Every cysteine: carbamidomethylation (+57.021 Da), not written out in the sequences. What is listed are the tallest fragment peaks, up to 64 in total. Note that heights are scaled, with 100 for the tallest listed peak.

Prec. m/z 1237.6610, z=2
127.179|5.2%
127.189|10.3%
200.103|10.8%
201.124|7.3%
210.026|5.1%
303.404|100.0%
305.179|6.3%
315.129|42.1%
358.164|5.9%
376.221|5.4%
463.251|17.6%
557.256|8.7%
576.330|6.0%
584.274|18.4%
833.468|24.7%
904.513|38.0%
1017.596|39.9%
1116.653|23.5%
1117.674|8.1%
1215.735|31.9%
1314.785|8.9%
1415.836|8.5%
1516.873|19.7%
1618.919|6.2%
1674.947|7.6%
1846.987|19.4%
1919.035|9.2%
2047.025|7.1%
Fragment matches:
| m/z | ion |
|---|---|
| 200.103 | b2 |
| 201.124 | y2-NH3 |
| 305.179 | y3 |
| 315.129 | b3 |
| 376.221 | y4 |
| 463.251 | y5 |
| 557.256 | b5 |
| 576.330 | y6 |
| 833.468 | y9 |
| 904.513 | y10 |
| 1017.596 | y11 |
| 1116.653 | y12 |
| 1215.735 | y13 |
| 1314.785 | y14 |
| 1415.836 | y15 |
| 1516.873 | y16 |
| 1674.947 | y18 |
| 1846.987 | y20 |
Match: AQDIEAGDGTTTVVVIAGSLLSASAK - 99%
PTMs: none | Monoisotopic mass: 2473.2912 Da | Intensity explained: 65% | Bond coverage: 17 of 25 | Source protein: T-complex protein 1 subunit delta (cct4, A0A2B4SJY4) | Organism: Stylophora pistillata | Order not shown by the fragments: A1-Q2, I4-E5, G7-D8, G9-T10, G18-L20, S24-K26

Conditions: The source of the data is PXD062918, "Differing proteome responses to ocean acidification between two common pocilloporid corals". This one is from Stylophora pistillata. Sample details: material: whole body tissue; treatment: seawater pCO2 ~480 ppm (control); time: 62 days; medium: seawater at 28 C; method: Q Exactive HF, label-free. Enzymatic digestion was performed using trypsin. Fragmented using HCD.